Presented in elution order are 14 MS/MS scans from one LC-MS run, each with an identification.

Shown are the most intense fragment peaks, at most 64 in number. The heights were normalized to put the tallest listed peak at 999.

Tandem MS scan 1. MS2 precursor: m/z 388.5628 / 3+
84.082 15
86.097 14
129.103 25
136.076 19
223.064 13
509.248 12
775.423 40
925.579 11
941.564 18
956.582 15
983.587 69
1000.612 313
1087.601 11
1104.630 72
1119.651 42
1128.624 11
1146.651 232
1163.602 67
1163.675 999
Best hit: RRTLKNRGY (strong)
Formula: C49H86N20O13; Calculated monoisotopic mass: 1162.6683 Da; Share of listed intensity explained: 54%; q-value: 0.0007
Assignments: 84.082 = immonium K-NH3 | 86.097 = immonium L/I | 136.076 = immonium Y | 509.248 = y4 | 925.579 = b7 | 1163.675 = p

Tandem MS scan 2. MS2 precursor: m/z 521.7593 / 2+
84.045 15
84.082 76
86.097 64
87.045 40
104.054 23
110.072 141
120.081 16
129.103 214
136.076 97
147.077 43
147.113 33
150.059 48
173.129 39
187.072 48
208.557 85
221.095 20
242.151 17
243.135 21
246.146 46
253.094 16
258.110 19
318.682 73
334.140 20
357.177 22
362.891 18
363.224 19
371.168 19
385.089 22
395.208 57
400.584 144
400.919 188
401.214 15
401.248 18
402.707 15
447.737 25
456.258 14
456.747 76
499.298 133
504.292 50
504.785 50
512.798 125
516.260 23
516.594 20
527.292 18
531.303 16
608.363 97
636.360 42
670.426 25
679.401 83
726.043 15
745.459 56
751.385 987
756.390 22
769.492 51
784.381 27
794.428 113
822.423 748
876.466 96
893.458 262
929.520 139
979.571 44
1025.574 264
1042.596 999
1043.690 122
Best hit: GRTALHDAAM (very strong)
Formula: C42H71N15O14S; Calculated monoisotopic mass: 1041.5026 Da; Share of listed intensity explained: 43%; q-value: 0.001
Assignments: 86.097 = immonium L/I | 104.054 = immonium M | 110.072 = immonium H | 150.059 = y1 | 221.095 = y2 | 258.110 = internal DAA | 318.682 = b6++ | 402.707 = b8-H2O++ | 499.298 = b5 | 608.363 = a6 | 636.360 = b6 | 751.385 = b7 | 794.428 = a8 | 822.423 = b8 | 893.458 = b9

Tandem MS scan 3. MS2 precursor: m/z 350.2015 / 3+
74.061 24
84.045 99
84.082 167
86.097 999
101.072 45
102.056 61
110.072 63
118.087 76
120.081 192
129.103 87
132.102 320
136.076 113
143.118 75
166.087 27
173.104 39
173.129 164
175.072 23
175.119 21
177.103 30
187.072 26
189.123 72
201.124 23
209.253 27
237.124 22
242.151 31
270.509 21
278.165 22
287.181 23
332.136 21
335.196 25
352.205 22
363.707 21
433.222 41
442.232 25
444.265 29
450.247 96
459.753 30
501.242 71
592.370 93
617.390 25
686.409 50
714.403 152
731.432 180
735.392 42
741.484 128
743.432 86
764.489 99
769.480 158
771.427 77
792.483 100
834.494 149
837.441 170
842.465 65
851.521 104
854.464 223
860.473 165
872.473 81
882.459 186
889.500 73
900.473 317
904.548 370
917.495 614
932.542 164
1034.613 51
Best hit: KRKGFNEGL (very strong)
Formula: C46H77N15O13; Calculated monoisotopic mass: 1047.5825 Da; Share of listed intensity explained: 50%; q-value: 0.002
Assignments: 84.045 = immonium E-H2O | 84.082 = immonium K-NH3 | 86.097 = immonium L/I | 102.056 = immonium E | 120.081 = immonium F | 132.102 = y1 | 187.072 = internal EG | 189.123 = y2 | 450.247 = b8-H2O++ | 617.390 = b5 | 714.403 = b6-NH3 | 731.432 = b6 | 842.465 = b7-H2O | 860.473 = b7 | 889.500 = a8 | 900.473 = b8-NH3 | 917.495 = b8

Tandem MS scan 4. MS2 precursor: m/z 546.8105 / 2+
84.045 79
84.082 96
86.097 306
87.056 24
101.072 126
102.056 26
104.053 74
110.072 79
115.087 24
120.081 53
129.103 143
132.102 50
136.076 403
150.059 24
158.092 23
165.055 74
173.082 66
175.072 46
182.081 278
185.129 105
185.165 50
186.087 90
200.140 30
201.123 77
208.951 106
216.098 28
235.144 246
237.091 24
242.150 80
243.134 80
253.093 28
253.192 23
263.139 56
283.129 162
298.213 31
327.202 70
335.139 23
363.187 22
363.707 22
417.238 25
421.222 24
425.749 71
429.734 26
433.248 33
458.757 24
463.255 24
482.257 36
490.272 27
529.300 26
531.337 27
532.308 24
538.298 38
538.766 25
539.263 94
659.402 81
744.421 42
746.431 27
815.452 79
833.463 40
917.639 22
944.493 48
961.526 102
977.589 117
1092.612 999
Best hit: KRFVQSSQL (very strong)
Formula: C48H81N15O14; Calculated monoisotopic mass: 1091.6087 Da; Share of listed intensity explained: 43%; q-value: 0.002
Assignments: 84.045 = immonium Q-NH3 | 84.082 = immonium K-NH3 | 86.097 = immonium L/I | 101.072 = immonium Q | 120.081 = immonium F | 132.102 = y1 | 242.150 = y2-H2O | 243.134 = y2-NH3 | 417.238 = b7++ | 531.337 = b4 | 538.298 = p-NH3++ | 659.402 = b5 | 746.431 = b6 | 815.452 = b7-H2O | 833.463 = b7 | 944.493 = b8-NH3 | 961.526 = b8 | 1092.612 = p

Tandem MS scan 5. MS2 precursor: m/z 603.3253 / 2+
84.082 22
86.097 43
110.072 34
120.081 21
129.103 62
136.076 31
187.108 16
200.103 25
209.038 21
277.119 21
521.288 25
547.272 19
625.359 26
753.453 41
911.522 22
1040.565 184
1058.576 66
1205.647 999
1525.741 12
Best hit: GRWPKKSAEF (strong)
Formula: C56H84N16O14; Calculated monoisotopic mass: 1204.6353 Da; Share of listed intensity explained: 79%; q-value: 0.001
Assignments: 84.082 = immonium K-NH3 | 120.081 = immonium F | 277.119 = y2-H2O | 625.359 = b5 | 753.453 = b6 | 911.522 = b8 | 1040.565 = b9 | 1205.647 = p

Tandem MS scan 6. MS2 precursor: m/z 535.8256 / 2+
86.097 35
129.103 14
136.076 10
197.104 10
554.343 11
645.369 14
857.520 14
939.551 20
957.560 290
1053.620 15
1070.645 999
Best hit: GRLVQTQRL (strong)
Formula: C45H83N17O13; Calculated monoisotopic mass: 1069.6356 Da; Share of listed intensity explained: 77%; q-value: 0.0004
Assignments: 86.097 = immonium L/I | 197.104 = b2-NH3 | 554.343 = b5 | 645.369 = y5 | 857.520 = y7 | 939.551 = b8 | 1070.645 = p

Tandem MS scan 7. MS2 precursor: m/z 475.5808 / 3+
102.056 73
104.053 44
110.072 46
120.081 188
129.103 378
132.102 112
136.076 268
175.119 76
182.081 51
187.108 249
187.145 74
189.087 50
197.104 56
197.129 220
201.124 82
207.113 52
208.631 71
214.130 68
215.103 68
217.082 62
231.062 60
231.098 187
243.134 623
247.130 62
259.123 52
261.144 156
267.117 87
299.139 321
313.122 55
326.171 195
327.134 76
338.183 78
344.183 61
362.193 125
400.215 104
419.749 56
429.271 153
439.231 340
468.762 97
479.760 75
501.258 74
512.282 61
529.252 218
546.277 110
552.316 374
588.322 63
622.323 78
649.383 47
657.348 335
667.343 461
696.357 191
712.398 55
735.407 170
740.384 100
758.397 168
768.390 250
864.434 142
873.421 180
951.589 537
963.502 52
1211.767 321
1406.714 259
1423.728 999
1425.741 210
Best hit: GRWEKTDLTYR (very strong)
Formula: C63H97N19O19; Calculated monoisotopic mass: 1423.7208 Da; Share of listed intensity explained: 29%; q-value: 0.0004
Assignments: 102.056 = immonium E | 136.076 = immonium Y | 175.119 = y1 | 197.104 = b2-NH3 | 214.130 = b2 | 338.183 = y2 | 439.231 = y3 | 501.258 = a4 | 529.252 = b4 | 552.316 = y4 | 657.348 = b5 | 667.343 = y5 | 740.384 = b6-H2O | 758.397 = b6 | 768.390 = y6 | 873.421 = b7

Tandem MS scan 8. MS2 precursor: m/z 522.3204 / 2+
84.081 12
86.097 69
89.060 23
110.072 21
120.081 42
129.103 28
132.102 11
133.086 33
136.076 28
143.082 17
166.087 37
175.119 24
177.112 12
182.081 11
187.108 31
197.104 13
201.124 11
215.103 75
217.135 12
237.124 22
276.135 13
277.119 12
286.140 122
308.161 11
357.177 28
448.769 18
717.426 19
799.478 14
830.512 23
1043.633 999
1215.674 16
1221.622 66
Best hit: GRLTSQLLR (strong)
Formula: C44H82N16O13; Calculated monoisotopic mass: 1042.6247 Da; Share of listed intensity explained: 61%; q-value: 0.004
Assignments: 86.097 = immonium L/I | 175.119 = y1 | 197.104 = b2-NH3 | 717.426 = y6 | 830.512 = y7 | 1043.633 = p

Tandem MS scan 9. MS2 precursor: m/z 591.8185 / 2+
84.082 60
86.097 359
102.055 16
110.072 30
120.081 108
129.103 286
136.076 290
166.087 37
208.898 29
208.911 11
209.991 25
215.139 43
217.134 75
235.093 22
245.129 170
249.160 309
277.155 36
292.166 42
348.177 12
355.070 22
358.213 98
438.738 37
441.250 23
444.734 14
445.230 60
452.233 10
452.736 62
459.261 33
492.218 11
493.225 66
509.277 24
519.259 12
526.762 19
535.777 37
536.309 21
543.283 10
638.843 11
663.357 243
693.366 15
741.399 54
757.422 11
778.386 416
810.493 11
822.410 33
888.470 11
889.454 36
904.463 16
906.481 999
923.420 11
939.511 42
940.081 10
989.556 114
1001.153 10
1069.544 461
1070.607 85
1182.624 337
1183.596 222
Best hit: IYKDNRNLF (very strong)
Formula: C54H83N15O15; Calculated monoisotopic mass: 1181.6193 Da; Share of listed intensity explained: 69%; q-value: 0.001
Assignments: 84.082 = immonium K-NH3 | 86.097 = immonium L/I | 120.081 = immonium F | 136.076 = immonium Y | 166.087 = y1 | 249.160 = a2 | 277.155 = b2 | 292.166 = internal YK | 445.230 = y7-NH3++ | 452.736 = b7++ | 509.277 = b8++ | 526.762 = y8-NH3++ | 663.357 = y5 | 778.386 = y6 | 888.470 = y7-H2O | 889.454 = y7-NH3 | 904.463 = b7 | 906.481 = y7 | 1069.544 = y8 | 1182.624 = p

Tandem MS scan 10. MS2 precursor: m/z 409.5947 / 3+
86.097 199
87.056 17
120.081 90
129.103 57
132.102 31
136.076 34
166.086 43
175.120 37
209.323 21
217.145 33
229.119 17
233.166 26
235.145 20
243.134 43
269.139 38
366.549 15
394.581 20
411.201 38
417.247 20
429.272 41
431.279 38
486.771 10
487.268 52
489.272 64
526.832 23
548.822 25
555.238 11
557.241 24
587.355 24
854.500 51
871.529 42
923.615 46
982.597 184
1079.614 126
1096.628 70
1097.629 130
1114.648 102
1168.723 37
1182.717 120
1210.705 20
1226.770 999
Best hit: RRILTGLLER (strong)
Formula: C53H99N19O14; Calculated monoisotopic mass: 1225.7619 Da; Share of listed intensity explained: 44%; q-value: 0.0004
Assignments: 86.097 = immonium L/I | 175.120 = y1 | 417.247 = y3 | 526.832 = b9++ | 587.355 = y5 | 923.615 = b8 | 1226.770 = p

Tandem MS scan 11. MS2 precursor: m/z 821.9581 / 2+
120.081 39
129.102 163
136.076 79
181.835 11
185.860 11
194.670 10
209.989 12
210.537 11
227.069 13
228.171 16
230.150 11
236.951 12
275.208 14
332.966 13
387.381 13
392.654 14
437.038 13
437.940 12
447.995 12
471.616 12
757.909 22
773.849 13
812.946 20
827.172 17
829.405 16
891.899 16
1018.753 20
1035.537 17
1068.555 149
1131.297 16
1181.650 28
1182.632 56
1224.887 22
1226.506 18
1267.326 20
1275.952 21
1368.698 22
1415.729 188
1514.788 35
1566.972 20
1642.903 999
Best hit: KVSFLSALEEYTKK (strong)
Formula: C76H123N17O23; Calculated monoisotopic mass: 1641.8978 Da; Share of listed intensity explained: 80%; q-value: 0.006
Assignments: 120.081 = immonium F | 129.102 = y1-H2O | 136.076 = immonium Y | 228.171 = b2 | 275.208 = y2 | 757.909 = y13++ | 812.946 = p-H2O++ | 1068.555 = y9 | 1181.650 = y10 | 1368.698 = b12 | 1415.729 = y12 | 1514.788 = y13 | 1642.903 = p

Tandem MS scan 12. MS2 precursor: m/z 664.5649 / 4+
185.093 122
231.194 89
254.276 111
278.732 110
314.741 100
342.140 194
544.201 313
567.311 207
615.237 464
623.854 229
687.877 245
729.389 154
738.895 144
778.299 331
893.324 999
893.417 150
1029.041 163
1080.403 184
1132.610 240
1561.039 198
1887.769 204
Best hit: KEKHYYIGIIETTWDYASDHGE (strong)
Formula: C121H171N29O39; Calculated monoisotopic mass: 2654.2289 Da; Share of listed intensity explained: 59%; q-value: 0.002
Assignments: 342.140 = y3 | 544.201 = y5 | 615.237 = y6 | 687.877 = b11++ | 729.389 = b12-H2O++ | 778.299 = y7 | 893.324 = y8 | 1132.610 = b9

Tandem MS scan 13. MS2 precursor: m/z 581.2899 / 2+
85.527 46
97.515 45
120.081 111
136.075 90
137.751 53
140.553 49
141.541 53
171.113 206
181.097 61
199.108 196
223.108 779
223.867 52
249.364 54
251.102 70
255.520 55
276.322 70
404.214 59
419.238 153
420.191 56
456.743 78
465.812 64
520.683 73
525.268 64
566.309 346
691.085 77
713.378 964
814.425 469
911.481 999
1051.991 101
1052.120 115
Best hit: SYPTFFPRF (very strong)
Formula: C59H76N12O13; Calculated monoisotopic mass: 1160.5655 Da; Share of listed intensity explained: 79%; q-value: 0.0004
Assignments: 120.081 = immonium F | 136.075 = immonium Y | 171.113 = internal PT-CO | 181.097 = internal PT-H2O | 199.108 = internal PT | 223.108 = a2 | 251.102 = b2 | 419.238 = y3 | 566.309 = y4 | 713.378 = y5 | 814.425 = y6 | 911.481 = y7

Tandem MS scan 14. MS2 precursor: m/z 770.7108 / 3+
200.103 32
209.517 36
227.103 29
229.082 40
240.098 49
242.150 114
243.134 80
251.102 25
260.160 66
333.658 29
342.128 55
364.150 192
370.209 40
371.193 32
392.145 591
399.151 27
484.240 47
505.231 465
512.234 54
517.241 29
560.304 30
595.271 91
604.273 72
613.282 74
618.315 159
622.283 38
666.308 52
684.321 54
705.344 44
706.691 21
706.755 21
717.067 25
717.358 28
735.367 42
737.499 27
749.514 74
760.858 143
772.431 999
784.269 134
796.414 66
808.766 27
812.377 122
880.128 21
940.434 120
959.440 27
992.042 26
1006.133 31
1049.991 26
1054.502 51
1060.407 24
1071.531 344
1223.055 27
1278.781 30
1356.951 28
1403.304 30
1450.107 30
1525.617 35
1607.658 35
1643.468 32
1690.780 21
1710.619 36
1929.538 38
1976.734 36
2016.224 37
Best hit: (ac)-ADYLISGGTGYVPEDGLTAQQL (strong)
Formula: C102H156N24O37; Calculated monoisotopic mass: 2309.1063 Da; Share of listed intensity explained: 46%; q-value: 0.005
Assignments: 229.082 = b2 | 242.150 = y2-H2O | 243.134 = y2-NH3 | 260.160 = y2 | 342.128 = internal PED | 364.150 = a3 | 370.209 = y3-H2O | 371.193 = y3-NH3 | 392.145 = b3 | 399.151 = internal PEDG | 505.231 = b4 | 512.234 = internal PEDGL | 560.304 = y5 | 613.282 = internal PEDGLT | 618.315 = b5 | 705.344 = b6 | 959.440 = b10-H2O | 1054.502 = y10-NH3 | 1071.531 = y10

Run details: The analysed material came from Homo sapiens. Recorded for this sample: material: lung tumor tissue; clinical group: non-small cell lung carcinoma; extract: MHC class I immunoprecipitation (W6/32), eluted peptides. A protease was not used on the sample before the peptides were measured. Instrument | orbitrap.